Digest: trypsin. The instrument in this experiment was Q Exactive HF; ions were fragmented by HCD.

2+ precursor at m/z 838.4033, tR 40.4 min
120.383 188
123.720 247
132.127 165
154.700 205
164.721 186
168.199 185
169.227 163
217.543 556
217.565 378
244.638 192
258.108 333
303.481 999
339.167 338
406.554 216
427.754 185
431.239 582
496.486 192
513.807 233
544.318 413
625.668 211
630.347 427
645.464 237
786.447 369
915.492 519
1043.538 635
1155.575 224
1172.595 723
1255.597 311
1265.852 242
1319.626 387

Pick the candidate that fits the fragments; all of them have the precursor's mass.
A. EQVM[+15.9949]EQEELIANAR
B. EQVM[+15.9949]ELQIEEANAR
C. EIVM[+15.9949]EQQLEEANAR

Answer: A
Matches among the b and y ions: 8 for A, 5 for B and 1 for C.

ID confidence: secure, 99%
Marked peaks:
mz,ion
258.11,b(2)+
339.17,b(3)-H2O+
431.24,y(4)+
544.32,y(5)+
786.45,y(7)+
915.49,y(8)+
1043.54,y(9)+
1155.58,y(10)-NH3+
1172.60,y(10)+
1319.63,y(11)+